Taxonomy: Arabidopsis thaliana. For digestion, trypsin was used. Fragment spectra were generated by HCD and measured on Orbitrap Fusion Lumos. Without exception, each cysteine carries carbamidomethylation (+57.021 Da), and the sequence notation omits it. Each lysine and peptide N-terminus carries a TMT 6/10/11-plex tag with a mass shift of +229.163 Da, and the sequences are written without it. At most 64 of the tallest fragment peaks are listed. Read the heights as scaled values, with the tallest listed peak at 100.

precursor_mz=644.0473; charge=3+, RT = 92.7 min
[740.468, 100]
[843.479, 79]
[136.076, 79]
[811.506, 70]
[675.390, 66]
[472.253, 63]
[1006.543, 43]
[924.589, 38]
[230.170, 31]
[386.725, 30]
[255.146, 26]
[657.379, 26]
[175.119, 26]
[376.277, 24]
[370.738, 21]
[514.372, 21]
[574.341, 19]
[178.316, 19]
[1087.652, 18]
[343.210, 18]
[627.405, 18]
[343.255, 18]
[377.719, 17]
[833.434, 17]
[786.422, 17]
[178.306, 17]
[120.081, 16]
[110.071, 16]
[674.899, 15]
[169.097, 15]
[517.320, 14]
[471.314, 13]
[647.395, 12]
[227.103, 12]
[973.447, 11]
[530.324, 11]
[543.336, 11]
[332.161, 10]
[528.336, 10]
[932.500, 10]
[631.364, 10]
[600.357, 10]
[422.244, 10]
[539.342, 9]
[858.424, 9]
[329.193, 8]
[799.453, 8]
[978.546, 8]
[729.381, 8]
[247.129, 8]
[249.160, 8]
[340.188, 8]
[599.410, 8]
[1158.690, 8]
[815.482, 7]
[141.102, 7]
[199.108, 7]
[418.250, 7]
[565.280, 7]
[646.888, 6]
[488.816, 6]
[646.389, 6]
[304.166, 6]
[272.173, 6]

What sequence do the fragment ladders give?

The precursor ion (m/z 644.0473, charge 3+) has a neutral mass of 1929.120 Da.

y ladder as read from the C-terminus, with water plus a proton (19.018) as the base:
y1 175.119: +156.101 = R
y? 514.372: +339.253 = an unread stretch
y? 740.468: +226.096 = a gap that fits E + P (order open)
y? 811.506: +71.038 = A
y? 924.589: +113.083 = L/I
y? 1087.652: +163.063 = Y
y? 1158.690: +71.038 = A
Beyond the last y ion, up to the whole peptide (MH+): 771.44 = an unread stretch

b series from the N-terminal end, starting value H+ (1.007):
b2 418.250: +417.243 = a gap that fits G + M, or S + T, after taking off the terminal +229.16 (order open)
b3 517.320: +99.070 = V
b4 574.341: +57.021 = G
b5 675.390: +101.049 = T
b7 843.479: +168.089 = a gap that fits A + P (order open)
b8 1006.543: +163.064 = Y

Joining the ladders at b 675.390 and y 1158.690: 97.05 = P

Partial sequence: [gap 417.243]VGTPAYLA[gap 226.096][gap 339.253]R. Any L could be I.

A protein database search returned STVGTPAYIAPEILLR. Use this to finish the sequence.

- (tmt)-ST: calculated 417.243, observed 417.243
- PE: calculated 226.095, observed 226.096
- ILL: calculated 339.252, observed 339.253
Whole peptide: calculated 1929.114 Da, measured 1929.120.

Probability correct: 99%
Assignments: immonium Y = 136.076 | PA-CO internal = 141.102 | PA internal = 169.097 | y1 = 175.119 | TP internal = 199.108 | PE internal = 227.103 | tag ion = 230.170 | PAY internal = 332.161 | PEI internal = 340.188 | y6(2+) = 370.738 | b2 = 418.250 | y4 = 514.372 | b3 = 517.320 | b4 = 574.341 | a5 = 647.395 | b5-H2O = 657.379 | b5 = 675.390 | y6 = 740.468 | y7 = 811.506 | a7 = 815.482 | b7 = 843.479 | y8 = 924.589 | a8 = 978.546 | b8 = 1006.543 | y9 = 1087.652 | y10 = 1158.690